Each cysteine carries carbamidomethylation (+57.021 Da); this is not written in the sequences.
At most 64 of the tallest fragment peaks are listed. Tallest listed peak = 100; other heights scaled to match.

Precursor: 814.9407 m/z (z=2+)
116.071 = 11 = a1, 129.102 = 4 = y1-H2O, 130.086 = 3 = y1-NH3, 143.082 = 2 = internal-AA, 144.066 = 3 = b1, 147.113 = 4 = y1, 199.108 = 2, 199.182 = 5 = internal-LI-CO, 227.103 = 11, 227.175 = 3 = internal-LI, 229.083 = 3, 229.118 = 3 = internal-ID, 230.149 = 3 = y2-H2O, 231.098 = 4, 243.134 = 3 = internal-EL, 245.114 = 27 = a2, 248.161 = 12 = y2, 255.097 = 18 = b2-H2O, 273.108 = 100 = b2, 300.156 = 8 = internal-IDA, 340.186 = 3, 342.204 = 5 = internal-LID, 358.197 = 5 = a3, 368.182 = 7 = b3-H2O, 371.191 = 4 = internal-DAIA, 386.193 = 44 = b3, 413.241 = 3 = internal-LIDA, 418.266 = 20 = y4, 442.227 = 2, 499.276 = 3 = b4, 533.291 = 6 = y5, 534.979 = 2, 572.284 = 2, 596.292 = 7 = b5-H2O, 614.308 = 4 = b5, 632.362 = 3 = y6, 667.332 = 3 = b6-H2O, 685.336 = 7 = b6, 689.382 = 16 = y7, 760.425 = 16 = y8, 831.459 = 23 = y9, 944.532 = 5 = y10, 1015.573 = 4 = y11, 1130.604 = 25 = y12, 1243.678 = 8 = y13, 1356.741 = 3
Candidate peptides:
* [Acetyl]-TELIDAIAAGVDGLTK (confidence 0.85)
* another sequence or form (confidence 0.15)
Modifications: acetylation on the N-terminus; Chemical formula: C71H121N17O26; Intensity explained: 93%; Bond coverage: 14 of 15; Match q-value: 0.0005; Measured neutral mass: 1627.867 Da; Order not shown by the fragments: G13-L14

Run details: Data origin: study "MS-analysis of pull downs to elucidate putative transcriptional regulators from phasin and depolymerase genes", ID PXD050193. Biological source: Cupriavidus necator H16. Conditions of this sample: strain: Re2058/pCB113 (derived from H16); material: promoter pull-down eluate from crude protein extract; medium: mineral salts medium with canola oil and urea; treatment: promoter DNA pull-down. For digestion, trypsin was used. Analysis was carried out on Q Exactive HF. Where isotope peaks gave a fragment's charge, it was converted to its singly charged m/z.